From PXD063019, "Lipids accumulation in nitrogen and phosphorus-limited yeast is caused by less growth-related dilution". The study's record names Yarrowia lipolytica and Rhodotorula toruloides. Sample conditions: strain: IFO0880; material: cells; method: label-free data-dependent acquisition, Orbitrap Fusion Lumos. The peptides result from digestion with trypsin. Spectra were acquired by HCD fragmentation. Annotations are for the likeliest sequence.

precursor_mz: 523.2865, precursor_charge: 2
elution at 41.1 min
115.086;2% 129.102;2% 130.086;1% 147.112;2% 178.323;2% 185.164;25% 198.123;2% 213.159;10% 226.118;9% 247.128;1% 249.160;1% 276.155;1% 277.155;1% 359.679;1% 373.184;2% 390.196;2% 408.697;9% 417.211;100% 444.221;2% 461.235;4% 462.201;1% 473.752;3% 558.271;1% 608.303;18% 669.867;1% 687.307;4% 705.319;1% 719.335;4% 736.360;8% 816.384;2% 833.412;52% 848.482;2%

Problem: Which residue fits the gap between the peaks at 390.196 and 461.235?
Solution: Observed difference: 71.039. Matching residue: alanine (A). Residue mass: 71.037.

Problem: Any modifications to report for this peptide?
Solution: Negative.

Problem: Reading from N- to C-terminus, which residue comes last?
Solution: That is lysine (K).

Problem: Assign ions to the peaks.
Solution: y1-H2O (129.102); y1-NH3 (130.086); y1 (147.112); a2 (185.164); int. PQ-CO (198.123); b2 (213.159); int. PQ (226.118); y2 (276.155); y6-H2O^2 (359.679); int. PQF (373.184); y3 (390.196); y7-NH3^2 (408.697); y7^2 (417.211); int. PQFA (444.221); y4 (461.235); y8^2 (473.752); y5 (608.303); int. PQFANE (687.307); y6-NH3 (719.335); y6 (736.360); y7-NH3 (816.384); y7 (833.412)

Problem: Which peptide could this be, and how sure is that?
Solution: VLPQFANEK 99%

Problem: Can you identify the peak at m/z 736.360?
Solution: m/z 736.360 is y6: the last 6 residues (QFANEK), charge 1+.

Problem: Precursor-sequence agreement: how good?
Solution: That is an error of -1.9 ppm, since the calculated m/z is 523.2875.

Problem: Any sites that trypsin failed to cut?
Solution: No.